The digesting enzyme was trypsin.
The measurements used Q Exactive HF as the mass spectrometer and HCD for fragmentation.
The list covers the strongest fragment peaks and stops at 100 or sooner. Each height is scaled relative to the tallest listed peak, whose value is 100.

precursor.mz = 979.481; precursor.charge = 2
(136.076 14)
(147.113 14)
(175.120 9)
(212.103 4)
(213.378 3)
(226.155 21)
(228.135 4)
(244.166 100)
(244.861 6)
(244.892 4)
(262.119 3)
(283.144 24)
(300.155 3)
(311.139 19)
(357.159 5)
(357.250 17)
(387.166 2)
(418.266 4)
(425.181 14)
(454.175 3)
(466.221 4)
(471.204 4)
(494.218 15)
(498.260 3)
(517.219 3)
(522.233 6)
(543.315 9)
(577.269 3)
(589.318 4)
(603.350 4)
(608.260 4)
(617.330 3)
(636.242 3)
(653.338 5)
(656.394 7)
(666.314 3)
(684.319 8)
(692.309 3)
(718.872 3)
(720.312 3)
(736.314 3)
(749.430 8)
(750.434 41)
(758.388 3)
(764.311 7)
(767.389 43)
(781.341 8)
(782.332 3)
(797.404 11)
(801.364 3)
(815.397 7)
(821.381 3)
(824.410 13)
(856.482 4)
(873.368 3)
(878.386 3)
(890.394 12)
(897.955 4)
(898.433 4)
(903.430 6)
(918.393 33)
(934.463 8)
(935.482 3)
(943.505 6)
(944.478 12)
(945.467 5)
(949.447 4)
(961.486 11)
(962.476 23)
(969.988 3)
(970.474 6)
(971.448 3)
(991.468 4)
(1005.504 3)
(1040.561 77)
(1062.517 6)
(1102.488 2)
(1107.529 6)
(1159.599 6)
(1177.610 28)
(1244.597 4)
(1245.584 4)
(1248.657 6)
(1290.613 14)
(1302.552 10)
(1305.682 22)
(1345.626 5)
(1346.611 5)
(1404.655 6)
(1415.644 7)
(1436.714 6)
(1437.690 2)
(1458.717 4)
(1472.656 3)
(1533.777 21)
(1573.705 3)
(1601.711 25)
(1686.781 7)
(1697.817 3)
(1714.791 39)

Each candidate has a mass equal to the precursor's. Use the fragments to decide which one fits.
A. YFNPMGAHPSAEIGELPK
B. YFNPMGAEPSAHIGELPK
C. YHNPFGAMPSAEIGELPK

YFNPMGAHPSAEIGELPK (A). Matches (b and y ions) = 31 for A, 26 for B and 17 for C.

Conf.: 99%
Assignments:
136.08 → immonium Y
147.11 → y(1)
212.10 → int(NP)
226.16 → y(2)-H2O
244.17 → y(2)
262.12 → int(FN)
283.14 → a(2)
300.16 → int(EIG)
311.14 → b(2)
357.16 → int(PMGA)
357.25 → y(3)
425.18 → b(3)
494.22 → int(PMGAH)
522.23 → b(4)
543.32 → y(5)
589.32 → y(11)^2
636.24 → b(5)-NH3
653.34 → y(13)^2
656.39 → y(6)
718.87 → y(14)^2
758.39 → y(15)-H2O^2
764.31 → b(7)-NH3
767.39 → y(15)^2
781.34 → b(7)
801.36 → b(15)^2
815.40 → y(16)-H2O^2
824.41 → y(16)^2
856.48 → y(8)
890.39 → a(8)
897.96 → y(17)^2
918.39 → b(8)
943.51 → y(9)
970.47 → precursor-H2O^2
1040.56 → y(10)
1102.49 → b(10)
1159.60 → y(11)-H2O
1177.61 → y(11)
1248.66 → y(12)
1302.55 → b(12)
1305.68 → y(13)
1415.64 → b(13)
1436.71 → y(14)
1472.66 → b(14)
1533.78 → y(15)
1573.71 → a(15)
1601.71 → b(15)
1714.79 → b(16)